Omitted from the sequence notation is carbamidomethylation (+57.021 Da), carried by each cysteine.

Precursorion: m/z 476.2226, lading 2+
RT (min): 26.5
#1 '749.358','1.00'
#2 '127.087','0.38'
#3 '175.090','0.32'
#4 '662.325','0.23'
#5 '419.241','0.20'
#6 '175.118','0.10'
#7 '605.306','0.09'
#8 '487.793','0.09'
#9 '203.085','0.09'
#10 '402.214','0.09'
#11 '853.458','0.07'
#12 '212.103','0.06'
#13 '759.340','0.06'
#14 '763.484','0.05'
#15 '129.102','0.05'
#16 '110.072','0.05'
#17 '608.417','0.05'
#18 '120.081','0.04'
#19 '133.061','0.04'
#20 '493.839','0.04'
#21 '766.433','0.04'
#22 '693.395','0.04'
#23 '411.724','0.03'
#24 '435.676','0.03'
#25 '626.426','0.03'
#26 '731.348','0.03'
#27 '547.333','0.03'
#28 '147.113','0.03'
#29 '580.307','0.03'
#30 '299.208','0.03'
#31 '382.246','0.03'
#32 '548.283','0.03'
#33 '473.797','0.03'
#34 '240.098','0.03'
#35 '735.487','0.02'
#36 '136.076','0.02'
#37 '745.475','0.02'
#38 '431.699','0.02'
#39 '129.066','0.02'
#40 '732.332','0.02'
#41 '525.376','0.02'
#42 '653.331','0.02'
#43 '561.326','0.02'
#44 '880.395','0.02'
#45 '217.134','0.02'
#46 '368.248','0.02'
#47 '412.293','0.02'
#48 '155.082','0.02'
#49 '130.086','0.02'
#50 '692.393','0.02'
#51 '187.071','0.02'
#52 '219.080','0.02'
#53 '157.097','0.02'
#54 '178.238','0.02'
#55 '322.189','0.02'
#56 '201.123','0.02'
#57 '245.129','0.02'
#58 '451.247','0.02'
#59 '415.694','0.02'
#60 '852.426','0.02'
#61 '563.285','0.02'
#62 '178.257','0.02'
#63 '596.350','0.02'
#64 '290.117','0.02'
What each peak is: imm F = 120.081 | a2 = 175.090 | y1 = 175.118 | int. GE = 187.071 | b2 = 203.085 | int. PF-CO = 217.134 | int. MS = 219.080 | int. PF = 245.129 | b3 = 290.117 | y2 = 322.189 | y3-NH3 = 402.214 | y3 = 419.241 | y8-H2O^2 = 431.699 | y4 = 548.283 | y5 = 605.306 | y6 = 662.325 | y7-H2O = 731.348 | y7-NH3 = 732.332 | y7 = 749.358 | y8 = 880.395
Best hit: AMSGGEPFR 99%
Chemical formula: C40H62N12O13S
Precursor mass error: +2.8 ppm
Bond coverage: 8 of 8
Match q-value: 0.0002
Measured neutral mass: 950.431 Da
Specificity: one end was not made by the enzyme
Stretches of unproven order: none

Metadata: The sample material stems from Moorella thermoacetica ATCC 39073. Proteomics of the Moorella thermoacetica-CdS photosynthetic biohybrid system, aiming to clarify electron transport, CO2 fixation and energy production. Recorded for this sample: strain: ATCC 39073. The digest was prepared with trypsin. Run on Orbitrap Fusion Lumos, fragmented with HCD.